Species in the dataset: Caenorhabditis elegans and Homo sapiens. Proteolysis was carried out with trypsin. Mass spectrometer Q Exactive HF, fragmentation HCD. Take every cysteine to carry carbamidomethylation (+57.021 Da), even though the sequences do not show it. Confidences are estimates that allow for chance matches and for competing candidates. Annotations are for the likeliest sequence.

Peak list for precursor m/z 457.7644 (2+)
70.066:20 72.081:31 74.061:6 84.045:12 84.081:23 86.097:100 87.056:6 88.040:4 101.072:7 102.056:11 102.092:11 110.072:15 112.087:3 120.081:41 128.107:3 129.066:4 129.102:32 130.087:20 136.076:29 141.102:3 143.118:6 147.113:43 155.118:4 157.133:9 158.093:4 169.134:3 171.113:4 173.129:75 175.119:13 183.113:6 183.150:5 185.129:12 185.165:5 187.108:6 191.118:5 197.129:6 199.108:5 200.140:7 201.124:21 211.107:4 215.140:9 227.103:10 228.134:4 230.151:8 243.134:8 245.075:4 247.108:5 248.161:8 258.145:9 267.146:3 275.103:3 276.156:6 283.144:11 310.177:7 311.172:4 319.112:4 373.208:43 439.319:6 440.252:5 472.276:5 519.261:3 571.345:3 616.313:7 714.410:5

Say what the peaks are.
| m/z | ion |
|---|---|
| 147.113 | y1 +K |
| 276.156 | y2 +E |
| 373.208 | y3 +P |
| 714.410 | y6 +EVI |
| 201.124 | b2 +SL |
| 129.102 | y1-18 |
| 130.087 | y1-17 |
| 258.145 | y2-18 |
| 183.113 | b2-18 |
| 173.129 | a2 |
| 199.108 | int PE-28 |
| 215.140 | int LE-28 |
| 227.103 | int PE |
| 243.134 | int LE |
| 70.066 | imm(P) |
| 72.081 | imm(V) |
| 84.045 | imm(E-18) |
| 84.081 | imm(K-17) |
| 86.097 | imm(L/I) |
| 102.056 | imm(E) |

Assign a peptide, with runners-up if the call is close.
1. SLEVIPEK (confidence 0.90)

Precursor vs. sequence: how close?
The theoretical m/z is 457.7633, which gives an error of +2.4 ppm.

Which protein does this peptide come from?
Inactive phospholipase C-like protein 2 (PLCL2, Q9UPR0, Homo sapiens), residues 1113 to 1120.

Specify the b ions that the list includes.
b2.

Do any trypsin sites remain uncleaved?
No.